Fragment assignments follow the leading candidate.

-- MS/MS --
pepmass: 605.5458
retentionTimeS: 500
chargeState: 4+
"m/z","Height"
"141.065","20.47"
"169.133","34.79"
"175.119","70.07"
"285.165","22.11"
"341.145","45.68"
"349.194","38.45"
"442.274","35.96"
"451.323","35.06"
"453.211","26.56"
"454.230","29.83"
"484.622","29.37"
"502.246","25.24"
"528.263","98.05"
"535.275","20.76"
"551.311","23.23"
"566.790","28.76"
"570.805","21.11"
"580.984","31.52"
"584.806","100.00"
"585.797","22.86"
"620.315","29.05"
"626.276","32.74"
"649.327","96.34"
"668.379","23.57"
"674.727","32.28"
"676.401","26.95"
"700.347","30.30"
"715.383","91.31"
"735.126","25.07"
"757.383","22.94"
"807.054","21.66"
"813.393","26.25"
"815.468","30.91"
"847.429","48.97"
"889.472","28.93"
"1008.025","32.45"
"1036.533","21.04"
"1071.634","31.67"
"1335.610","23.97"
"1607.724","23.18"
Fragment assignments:
| m/z | ion |
|---|---|
| 175.119 | y1 |
| 453.211 | y3 |
| 649.327 | y5 |
| 626.276 | y10²⁺ |
| 1607.724 | y13 |
| 442.274 | b1 |
| 715.383 | b3 |
| 528.263 | b6²⁺ |
| 584.806 | b7²⁺ |
| 620.315 | b8²⁺ |
| 700.347 | b9²⁺ |
| 502.246 | y8-NH3²⁺ |
| 349.194 | b3-H2O²⁺ |
| 807.054 | prec³⁺ |
| 341.145 | int. PEN |
| 454.230 | int. PENL |
Candidates:
  [TMTpro]-HSWPENLAC[Carbamidomethyl]EELPVYDR (very strong, 99%)
Calculated monoisotopic mass: 2418.1599 Da; Mass error: -2.4 ppm; Protein: Secreted frizzled-related protein 3 (FRZB, Q92765); Position in protein: 128-144; Taxon: Homo sapiens

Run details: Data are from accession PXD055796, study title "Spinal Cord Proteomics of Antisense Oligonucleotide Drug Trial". Organism of origin: Homo sapiens. Sample details: run type: fraction series; material: spinal cord tissue; extract: high-pH reversed-phase peptide fraction; fraction: 54. Protein digestion was performed with trypsin. Spectra from Orbitrap Astral, fragmentation method HCD.